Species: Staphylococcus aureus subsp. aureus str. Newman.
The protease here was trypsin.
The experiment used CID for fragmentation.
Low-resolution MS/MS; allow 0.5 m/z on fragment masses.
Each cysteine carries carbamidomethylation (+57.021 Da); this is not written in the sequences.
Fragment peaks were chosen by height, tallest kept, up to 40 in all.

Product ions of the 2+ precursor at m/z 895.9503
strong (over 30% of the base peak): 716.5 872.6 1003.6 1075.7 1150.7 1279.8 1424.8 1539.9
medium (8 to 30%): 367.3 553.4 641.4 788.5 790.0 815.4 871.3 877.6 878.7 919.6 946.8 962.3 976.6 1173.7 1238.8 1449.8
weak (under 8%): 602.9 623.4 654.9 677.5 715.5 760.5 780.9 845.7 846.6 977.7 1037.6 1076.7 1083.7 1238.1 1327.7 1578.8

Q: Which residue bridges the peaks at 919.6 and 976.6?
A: That is a gap of 57.0, so it matches glycine (G) (residue mass 57.0).

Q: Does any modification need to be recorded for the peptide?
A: Yes. Modification(s): a heavy SILAC label on K15.

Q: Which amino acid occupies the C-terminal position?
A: Lysine, i.e. K.

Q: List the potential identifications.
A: VLEGLEFMGVYWDPK(+8)
Confidence: firm

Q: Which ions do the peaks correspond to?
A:
367.3,y3
553.4,y4
716.5,y5
815.4,y6
872.6,y7
1003.6,y8
1150.7,y9
1279.8,y10
1449.8,y12
1578.8,y13
790.0,y13^2+
846.6,y14^2+
641.4,b6
788.5,b7
919.6,b8
976.6,b9
1075.7,b10
1238.8,b11
1424.8,b12
1539.9,b13
780.9,y13-H2O^2+
623.4,b6-H2O
760.5,a7
977.7,b9 isotope
1076.7,b10 isotope

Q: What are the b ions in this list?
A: b6, b7, b8, b9, b10, b11, b12 and b13.

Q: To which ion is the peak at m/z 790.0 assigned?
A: Assignment for m/z 790.0: y13^2+, i.e. the last 13 residues (EGLEFMGVYWDPK), charge 2+.

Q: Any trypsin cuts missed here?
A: Zero.